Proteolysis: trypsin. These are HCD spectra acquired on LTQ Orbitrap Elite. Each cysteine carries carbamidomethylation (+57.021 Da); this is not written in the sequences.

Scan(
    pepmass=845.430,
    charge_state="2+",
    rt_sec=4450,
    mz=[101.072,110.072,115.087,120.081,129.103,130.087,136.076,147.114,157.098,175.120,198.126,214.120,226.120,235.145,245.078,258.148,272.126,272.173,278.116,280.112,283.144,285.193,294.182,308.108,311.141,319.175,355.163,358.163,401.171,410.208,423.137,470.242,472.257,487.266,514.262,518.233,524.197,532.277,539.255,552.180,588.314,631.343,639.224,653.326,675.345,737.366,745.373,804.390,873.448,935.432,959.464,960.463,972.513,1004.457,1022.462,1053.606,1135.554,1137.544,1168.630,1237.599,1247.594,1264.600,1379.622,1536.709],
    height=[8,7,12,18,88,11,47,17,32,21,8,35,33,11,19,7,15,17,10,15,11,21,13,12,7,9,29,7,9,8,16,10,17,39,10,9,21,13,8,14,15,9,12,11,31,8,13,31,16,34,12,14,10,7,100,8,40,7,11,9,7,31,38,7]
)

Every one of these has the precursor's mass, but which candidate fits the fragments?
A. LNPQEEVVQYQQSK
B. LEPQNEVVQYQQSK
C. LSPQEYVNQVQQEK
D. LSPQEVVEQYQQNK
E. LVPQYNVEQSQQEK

C, that is, LSPQEYVNQVQQEK.

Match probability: 99%
Fragment assignments: y1 +K (147.114), y4 +QQE (532.277), y5 +V (631.343), y7 +NQ (873.448), y8 +V (972.513), y10 +EY (1264.600), y12^2+ +PQ (745.373), y1-18 (129.103), y1-17 (130.087), y2-18 (258.148), y4-18 (514.262), y10-17 (1247.594), immonium Q (101.072), immonium Y (136.076)